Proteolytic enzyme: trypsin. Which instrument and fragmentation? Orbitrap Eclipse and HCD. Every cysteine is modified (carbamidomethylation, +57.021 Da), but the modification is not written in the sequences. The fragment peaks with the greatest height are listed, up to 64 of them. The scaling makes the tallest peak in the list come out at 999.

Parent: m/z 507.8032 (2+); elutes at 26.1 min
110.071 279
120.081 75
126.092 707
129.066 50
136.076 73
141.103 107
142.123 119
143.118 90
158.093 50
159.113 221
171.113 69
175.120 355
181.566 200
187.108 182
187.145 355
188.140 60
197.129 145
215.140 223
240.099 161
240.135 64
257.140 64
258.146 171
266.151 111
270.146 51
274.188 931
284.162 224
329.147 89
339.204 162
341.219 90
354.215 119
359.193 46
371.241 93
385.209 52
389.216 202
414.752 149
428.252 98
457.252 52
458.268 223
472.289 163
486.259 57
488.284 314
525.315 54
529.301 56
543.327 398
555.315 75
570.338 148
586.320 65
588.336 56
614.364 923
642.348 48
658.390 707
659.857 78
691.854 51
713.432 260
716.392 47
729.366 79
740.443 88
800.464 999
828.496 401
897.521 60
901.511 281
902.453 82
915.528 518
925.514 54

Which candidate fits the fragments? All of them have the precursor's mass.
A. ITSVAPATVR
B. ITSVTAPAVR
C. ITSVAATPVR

C

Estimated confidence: near certain, 99%
Interpreted peaks:
ion	m/z
int(VA-CO)	143.118
y1-NH3+	158.093
int(SV-CO)	159.113
int(VA)	171.113
y1+	175.120
int(SV)	187.108
a2+	187.145
b2-H2O+	197.129
b2+	215.140
int(SVA-H2O)	240.135
int(SVA)	258.146
int(ATP)	270.146
y2+	274.188
b3-H2O+	284.162
y3-NH3+	354.215
int(TSVA)	359.193
y3+	371.241
y4+	472.289
y5-H2O+	525.315
y5+	543.327
y6+	614.364
y7+	713.432
y8+	800.464
y9+	901.511